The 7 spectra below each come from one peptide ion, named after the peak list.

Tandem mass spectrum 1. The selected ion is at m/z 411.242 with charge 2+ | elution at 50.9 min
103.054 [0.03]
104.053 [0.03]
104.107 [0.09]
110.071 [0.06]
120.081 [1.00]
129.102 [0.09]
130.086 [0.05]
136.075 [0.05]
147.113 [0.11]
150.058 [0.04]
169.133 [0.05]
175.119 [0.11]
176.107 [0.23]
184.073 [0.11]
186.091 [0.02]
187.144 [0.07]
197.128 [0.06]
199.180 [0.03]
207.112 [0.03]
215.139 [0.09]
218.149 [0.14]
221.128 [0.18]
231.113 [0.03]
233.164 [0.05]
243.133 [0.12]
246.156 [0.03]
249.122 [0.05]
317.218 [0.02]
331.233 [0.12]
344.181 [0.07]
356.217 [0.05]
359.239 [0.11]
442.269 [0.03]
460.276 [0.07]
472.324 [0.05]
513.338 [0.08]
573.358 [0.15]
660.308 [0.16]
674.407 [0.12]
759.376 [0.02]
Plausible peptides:
1. FTLELAK	high
Mods: none | Elemental formula: C39H64N8O11 | Calculated monoisotopic mass: 820.4695 Da | Explained intensity: 65% | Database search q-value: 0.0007 | Protein: Glutamate dehydrogenase, mitochondrial (Gdh, P54385)
Labelled peaks:
| m/z | ion |
|---|---|
| 120.081 | imm. F |
| 129.102 | y1-H2O |
| 130.086 | y1-NH3 |
| 147.113 | y1 |
| 187.144 | internal TL-CO |
| 197.128 | internal TL-H2O |
| 215.139 | internal TL |
| 218.149 | y2 |
| 221.128 | a2 |
| 231.113 | b2-H2O |
| 243.133 | internal LE |
| 249.122 | b2 |
| 331.233 | y3 |
| 344.181 | internal TLE |
| 356.217 | internal LEL |
| 442.269 | y4-H2O |
| 460.276 | y4 |
| 573.358 | y5 |
| 674.407 | y6 |

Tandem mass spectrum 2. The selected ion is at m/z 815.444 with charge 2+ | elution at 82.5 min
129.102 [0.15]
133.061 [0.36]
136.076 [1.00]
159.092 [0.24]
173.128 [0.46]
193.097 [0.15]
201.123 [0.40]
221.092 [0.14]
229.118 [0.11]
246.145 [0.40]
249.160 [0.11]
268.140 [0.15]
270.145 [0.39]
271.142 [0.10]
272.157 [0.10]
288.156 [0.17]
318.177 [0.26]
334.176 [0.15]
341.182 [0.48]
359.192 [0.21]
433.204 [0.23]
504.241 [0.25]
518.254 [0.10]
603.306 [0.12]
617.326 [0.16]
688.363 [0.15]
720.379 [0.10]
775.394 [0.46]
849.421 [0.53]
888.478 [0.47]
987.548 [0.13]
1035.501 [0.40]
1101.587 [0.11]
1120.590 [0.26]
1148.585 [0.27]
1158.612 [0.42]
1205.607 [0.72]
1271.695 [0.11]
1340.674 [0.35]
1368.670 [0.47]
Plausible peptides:
1. SLSALGNVISALADGNK	high
Mods: none | Elemental formula: C69H120N20O25 | Calculated monoisotopic mass: 1628.8733 Da | Explained intensity: 45% | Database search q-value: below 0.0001
Labelled peaks:
| m/z | ion |
|---|---|
| 129.102 | y1-H2O |
| 173.128 | a2 |
| 201.123 | b2 |
| 270.145 | b3-H2O |
| 271.142 | internal GNV |
| 288.156 | b3 |
| 318.177 | y3 |
| 341.182 | b4-H2O |
| 359.192 | b4 |
| 433.204 | y4 |
| 504.241 | y5 |
| 617.326 | y6 |
| 688.363 | y7 |
| 775.394 | y8 |
| 888.478 | y9 |
| 987.548 | y10 |
| 1101.587 | y11 |
| 1158.612 | y12 |
| 1271.695 | y13 |

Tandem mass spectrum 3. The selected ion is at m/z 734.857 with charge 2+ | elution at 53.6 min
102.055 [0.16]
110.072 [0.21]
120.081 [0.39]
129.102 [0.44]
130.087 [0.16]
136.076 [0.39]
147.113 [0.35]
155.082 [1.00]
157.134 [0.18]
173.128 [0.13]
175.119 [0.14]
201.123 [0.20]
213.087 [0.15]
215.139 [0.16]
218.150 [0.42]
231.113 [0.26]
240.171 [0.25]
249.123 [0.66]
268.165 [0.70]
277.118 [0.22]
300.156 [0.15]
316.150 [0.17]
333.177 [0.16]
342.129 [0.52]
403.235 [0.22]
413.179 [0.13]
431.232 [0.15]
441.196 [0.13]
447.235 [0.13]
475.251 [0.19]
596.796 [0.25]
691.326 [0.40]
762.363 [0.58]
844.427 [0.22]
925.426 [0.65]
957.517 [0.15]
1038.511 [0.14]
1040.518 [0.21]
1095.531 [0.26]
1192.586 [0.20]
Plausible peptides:
1. EFPGLYASEAADAK	fairly high
Mods: none | Elemental formula: C66H97N15O23 | Calculated monoisotopic mass: 1467.6882 Da | Explained intensity: 72% | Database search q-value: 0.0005 | Protein: RalA-binding protein 1 (Rlip, Q9VDG2)
Labelled peaks:
| m/z | ion |
|---|---|
| 102.055 | a1 |
| 120.081 | imm. F |
| 129.102 | y1-H2O |
| 130.087 | y1-NH3 |
| 136.076 | imm. Y |
| 147.113 | y1 |
| 155.082 | internal PG |
| 201.123 | y2-NH3 |
| 218.150 | y2 |
| 249.123 | a2 |
| 268.165 | internal PGL |
| 277.118 | b2 |
| 316.150 | y3-NH3 |
| 333.177 | y3 |
| 413.179 | b4-H2O |
| 431.232 | internal PGLY |
| 475.251 | y5 |
| 596.796 | y12²⁺ |
| 691.326 | y7 |
| 762.363 | y8 |
| 925.426 | y9 |
| 1038.511 | y10 |
| 1095.531 | y11 |
| 1192.586 | y12 |

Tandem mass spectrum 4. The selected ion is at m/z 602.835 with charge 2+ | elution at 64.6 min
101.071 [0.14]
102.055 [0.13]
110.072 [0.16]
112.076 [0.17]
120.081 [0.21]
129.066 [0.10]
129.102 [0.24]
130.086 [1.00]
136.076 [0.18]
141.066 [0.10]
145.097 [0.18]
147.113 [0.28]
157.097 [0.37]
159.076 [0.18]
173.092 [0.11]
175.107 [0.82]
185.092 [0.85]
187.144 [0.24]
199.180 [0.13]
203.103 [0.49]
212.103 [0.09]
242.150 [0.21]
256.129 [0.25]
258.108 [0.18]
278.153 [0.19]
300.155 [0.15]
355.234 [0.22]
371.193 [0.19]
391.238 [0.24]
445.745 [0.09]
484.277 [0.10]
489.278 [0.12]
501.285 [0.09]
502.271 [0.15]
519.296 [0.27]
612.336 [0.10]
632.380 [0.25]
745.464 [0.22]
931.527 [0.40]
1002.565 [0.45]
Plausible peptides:
1. TTAGELIQLMK	high
Mods: none | Elemental formula: C52H93N13O17S | Calculated monoisotopic mass: 1203.6533 Da | Explained intensity: 79% | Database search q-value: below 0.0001 | Protein: Smr domain-containing protein (Dmel\CG7139, Q9XZ11)
Labelled peaks:
| m/z | ion |
|---|---|
| 101.071 | imm. Q |
| 102.055 | imm. E |
| 129.066 | internal AG |
| 129.102 | y1-H2O |
| 130.086 | y1-NH3 |
| 145.097 | internal TA-CO |
| 147.113 | y1 |
| 173.092 | internal TA |
| 175.107 | a2 |
| 185.092 | b2-H2O |
| 203.103 | b2 |
| 242.150 | internal IQ |
| 256.129 | b3-H2O |
| 258.108 | internal AGE |
| 278.153 | y2 |
| 300.155 | internal GEL |
| 355.234 | internal LIQ |
| 371.193 | internal AGEL |
| 391.238 | y3 |
| 484.277 | internal ELIQ |
| 501.285 | y4-H2O |
| 502.271 | y4-NH3 |
| 519.296 | y4 |
| 632.380 | y5 |
| 745.464 | y6 |
| 931.527 | y8 |
| 1002.565 | y9 |

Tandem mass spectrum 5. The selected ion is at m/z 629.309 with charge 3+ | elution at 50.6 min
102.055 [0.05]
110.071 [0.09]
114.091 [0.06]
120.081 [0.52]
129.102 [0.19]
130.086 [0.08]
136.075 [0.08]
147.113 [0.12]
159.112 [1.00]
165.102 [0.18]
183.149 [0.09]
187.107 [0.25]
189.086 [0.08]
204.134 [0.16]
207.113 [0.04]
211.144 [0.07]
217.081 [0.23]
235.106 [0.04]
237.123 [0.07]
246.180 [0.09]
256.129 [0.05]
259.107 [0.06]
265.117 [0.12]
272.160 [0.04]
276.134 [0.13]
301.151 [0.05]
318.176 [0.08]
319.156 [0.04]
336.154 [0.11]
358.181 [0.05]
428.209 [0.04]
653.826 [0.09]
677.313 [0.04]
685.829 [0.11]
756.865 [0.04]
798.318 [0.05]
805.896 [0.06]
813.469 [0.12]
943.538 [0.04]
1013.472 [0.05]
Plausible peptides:
1. FQVDSETHEPLEVEVK	fairly high
Mods: none | Elemental formula: C83H128N20O30 | Calculated monoisotopic mass: 1884.9105 Da | Explained intensity: 31% | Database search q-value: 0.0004
Labelled peaks:
| m/z | ion |
|---|---|
| 102.055 | imm. E |
| 110.071 | imm. H |
| 120.081 | imm. F |
| 129.102 | y1-H2O |
| 130.086 | y1-NH3 |
| 147.113 | y1 |
| 246.180 | y2 |
| 259.107 | b2-NH3 |
| 276.134 | b2 |
| 805.896 | y14²⁺ |
| 813.469 | y7 |

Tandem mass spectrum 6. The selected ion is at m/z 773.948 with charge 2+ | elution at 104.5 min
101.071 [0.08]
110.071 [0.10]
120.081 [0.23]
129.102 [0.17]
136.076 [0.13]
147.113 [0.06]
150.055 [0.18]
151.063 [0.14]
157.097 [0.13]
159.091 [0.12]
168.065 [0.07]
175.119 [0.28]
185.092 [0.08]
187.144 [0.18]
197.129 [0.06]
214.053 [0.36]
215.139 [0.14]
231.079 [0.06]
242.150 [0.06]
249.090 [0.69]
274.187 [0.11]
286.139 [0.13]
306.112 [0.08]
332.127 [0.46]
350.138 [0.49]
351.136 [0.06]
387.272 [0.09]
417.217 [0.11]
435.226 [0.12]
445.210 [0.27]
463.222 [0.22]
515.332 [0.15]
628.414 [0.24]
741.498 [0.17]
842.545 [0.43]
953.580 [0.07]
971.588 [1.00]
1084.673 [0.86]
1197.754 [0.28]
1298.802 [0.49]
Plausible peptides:
1. TM[+15.9949]TLIETLLQLVR	high
Mods: oxidation on M2 | Elemental formula: C68H123N17O21S | Calculated monoisotopic mass: 1545.8800 Da | Explained intensity: 79% | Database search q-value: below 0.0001
Labelled peaks:
| m/z | ion |
|---|---|
| 101.071 | imm. Q |
| 175.119 | y1 |
| 185.092 | b2-CH4SO |
| 187.144 | internal TL-CO |
| 197.129 | internal TL-H2O |
| 215.139 | internal TL |
| 231.079 | b2-H2O |
| 242.150 | internal LQ |
| 249.090 | b2 |
| 274.187 | y2 |
| 286.139 | b3-CH4SO |
| 332.127 | b3-H2O |
| 350.138 | b3 |
| 387.272 | y3 |
| 435.226 | a4 |
| 445.210 | b4-H2O |
| 463.222 | b4 |
| 515.332 | y4 |
| 628.414 | y5 |
| 741.498 | y6 |
| 842.545 | y7 |
| 953.580 | y8-H2O |
| 971.588 | y8 |
| 1084.673 | y9 |
| 1197.754 | y10 |
| 1298.802 | y11 |

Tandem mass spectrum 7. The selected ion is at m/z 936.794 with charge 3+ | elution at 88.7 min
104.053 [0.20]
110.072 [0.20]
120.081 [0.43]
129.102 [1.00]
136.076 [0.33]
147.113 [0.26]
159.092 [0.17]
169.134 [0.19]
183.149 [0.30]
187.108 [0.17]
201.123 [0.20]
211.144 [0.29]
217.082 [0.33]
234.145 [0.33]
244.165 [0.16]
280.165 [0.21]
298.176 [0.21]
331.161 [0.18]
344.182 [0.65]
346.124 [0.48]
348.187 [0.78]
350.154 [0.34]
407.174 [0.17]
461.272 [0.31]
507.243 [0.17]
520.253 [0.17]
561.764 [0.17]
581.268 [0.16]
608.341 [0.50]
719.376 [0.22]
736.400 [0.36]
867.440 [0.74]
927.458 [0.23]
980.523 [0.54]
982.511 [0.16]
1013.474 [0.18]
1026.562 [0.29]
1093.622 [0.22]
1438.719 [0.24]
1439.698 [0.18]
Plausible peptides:
1. NDKPGPNSQTTMVSEEIIMQFLNSK	fairly high
Mods: none | Elemental formula: C119H194N32O42S2 | Calculated monoisotopic mass: 2807.3470 Da | Explained intensity: 63% | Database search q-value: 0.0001 | Protein: Eukaryotic translation initiation factor 3 subunit G-1 (eIF3g1, Q9W4X7)
Labelled peaks:
| m/z | ion |
|---|---|
| 104.053 | imm. M |
| 120.081 | imm. F |
| 129.102 | y1-H2O |
| 147.113 | y1 |
| 187.108 | internal VS |
| 217.082 | internal SE |
| 234.145 | y2 |
| 331.161 | y3-NH3 |
| 346.124 | internal SEE |
| 348.187 | y3 |
| 407.174 | internal MQF |
| 461.272 | y4 |
| 561.764 | b11-H2O²⁺ |
| 581.268 | internal PGPNSQ |
| 608.341 | y5 |
| 719.376 | y6-NH3 |
| 736.400 | y6 |
| 867.440 | y7 |
| 927.458 | y16-NH3²⁺ |
| 980.523 | y8 |
| 1438.719 | y12 |

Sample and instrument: Sampled organism(s): Drosophila melanogaster. The enzyme used for digestion was trypsin. Spectra were acquired by HCD fragmentation; the instrument was Q Exactive.